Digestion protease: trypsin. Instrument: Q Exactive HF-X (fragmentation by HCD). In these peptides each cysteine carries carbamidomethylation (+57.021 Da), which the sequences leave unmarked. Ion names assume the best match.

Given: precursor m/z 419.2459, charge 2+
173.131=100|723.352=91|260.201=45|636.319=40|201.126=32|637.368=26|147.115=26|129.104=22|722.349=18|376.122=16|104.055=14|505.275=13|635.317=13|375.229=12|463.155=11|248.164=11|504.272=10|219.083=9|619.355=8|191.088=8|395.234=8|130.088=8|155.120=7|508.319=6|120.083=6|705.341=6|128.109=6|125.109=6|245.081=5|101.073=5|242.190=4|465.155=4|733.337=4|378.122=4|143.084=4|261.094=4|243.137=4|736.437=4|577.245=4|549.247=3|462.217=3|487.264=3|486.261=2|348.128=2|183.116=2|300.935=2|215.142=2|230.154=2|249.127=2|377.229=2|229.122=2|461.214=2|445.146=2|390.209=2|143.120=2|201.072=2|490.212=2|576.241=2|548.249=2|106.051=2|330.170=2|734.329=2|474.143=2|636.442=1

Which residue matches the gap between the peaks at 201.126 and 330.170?
gap=129.044; residue=glutamate (E); residue mass=129.043

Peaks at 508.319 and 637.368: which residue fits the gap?
Subtraction gives 129.049, which matches the residue mass of glutamate (E) (129.043).

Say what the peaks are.
147.115	y1
248.164	y2
395.234	y3
508.319	y4
637.368	y5
736.437	y6
201.126	b2
330.170	b3
129.104	y1-H2O
130.088	y1-NH3
230.154	y2-H2O
619.355	y5-H2O
183.116	b2-H2O
173.131	a2
390.209	int. ELF
120.083	Imm-F

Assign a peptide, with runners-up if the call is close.
  TVELFTK	almost certain